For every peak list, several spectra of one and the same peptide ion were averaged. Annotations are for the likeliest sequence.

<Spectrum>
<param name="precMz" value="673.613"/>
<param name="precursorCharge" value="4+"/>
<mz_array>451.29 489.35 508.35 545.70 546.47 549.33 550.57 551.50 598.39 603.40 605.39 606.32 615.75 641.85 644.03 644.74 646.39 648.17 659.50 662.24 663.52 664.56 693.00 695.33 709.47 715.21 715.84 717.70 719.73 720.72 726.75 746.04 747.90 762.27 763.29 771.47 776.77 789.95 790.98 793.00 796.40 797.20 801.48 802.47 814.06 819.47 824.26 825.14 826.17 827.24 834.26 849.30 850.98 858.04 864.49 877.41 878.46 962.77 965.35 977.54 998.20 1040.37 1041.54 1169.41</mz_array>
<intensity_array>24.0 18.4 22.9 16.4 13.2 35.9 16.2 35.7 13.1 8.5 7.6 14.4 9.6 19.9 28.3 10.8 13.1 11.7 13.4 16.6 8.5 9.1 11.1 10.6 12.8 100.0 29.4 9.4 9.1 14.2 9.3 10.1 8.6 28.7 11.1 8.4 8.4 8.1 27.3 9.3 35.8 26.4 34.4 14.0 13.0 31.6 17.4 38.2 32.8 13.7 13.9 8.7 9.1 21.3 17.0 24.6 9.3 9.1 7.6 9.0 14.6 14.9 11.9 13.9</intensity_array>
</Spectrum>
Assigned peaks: y4 549.33, y5 648.17, y7 877.41, y8 1040.37, y9 1169.41, y10²⁺ 801.48, y11²⁺ 858.04, b3 606.32, b5 864.49, b6 977.54, b11²⁺ 965.35, b2-H2O or b6²⁺ 489.35, y6 or b8²⁺ 762.27, y7+i 878.46, y8+i 1041.54
Hits: {"[iTRAQ8plex]-AMVEELLK[iTRAQ8plex]EYDNVC[Carbamidomethyl]TLR": "99%"}
Modifications: an iTRAQ 8-plex tag on the N-terminus, an iTRAQ 8-plex tag on K8 and carbamidomethylation on C14; Elemental formula: C103[13C]14H195N29[15N]2O36S2; Theoretical neutral mass: 2690.4233 Da; Bond coverage: 10 of 16; Protein match: Trifunctional UDP-glucose 4,6-dehydratase/UDP-4-keto-6-deoxy-D-glucose 3,5-epimerase/UDP-4-keto-L-rhamnose-reductase RHM1 (RHM1, Q9SYM5); Position in protein: 521-537

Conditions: This sample is of Arabidopsis thaliana origin. Note that fragmentation was by CID. Fragment m/z values are accurate only to about 0.5.